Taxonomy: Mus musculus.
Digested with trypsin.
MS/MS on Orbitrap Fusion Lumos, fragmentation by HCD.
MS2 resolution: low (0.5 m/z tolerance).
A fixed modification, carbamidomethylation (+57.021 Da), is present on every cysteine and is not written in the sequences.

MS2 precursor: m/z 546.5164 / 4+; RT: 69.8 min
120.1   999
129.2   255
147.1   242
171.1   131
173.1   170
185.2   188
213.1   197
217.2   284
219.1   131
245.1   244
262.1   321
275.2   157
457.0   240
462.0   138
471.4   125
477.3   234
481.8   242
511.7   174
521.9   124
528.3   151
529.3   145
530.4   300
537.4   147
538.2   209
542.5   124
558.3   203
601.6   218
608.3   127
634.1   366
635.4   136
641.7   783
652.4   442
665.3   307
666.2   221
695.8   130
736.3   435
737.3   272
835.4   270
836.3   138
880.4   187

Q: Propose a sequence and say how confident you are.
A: FNPDEDKQNLFVAGMSDKK, probability 99%

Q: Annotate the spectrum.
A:
147.1 y1+
275.2 y2+
477.3 y4+
608.3 y5+
665.3 y6+
736.3 y7+
835.4 y8+
641.7 y17+++
262.1 b2+
601.6 b10++
245.1 b2-NH3+
120.1 imm F
737.3 y7+ isotope
836.3 y8+ isotope

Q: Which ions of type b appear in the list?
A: b2 and b10.

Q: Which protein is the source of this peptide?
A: Pre-mRNA-processing factor 17 (Cdc40, Q9DC48), residues 381 to 399.

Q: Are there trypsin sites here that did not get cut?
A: The missed-cleavage count is 2, with no cut after K7 and K18.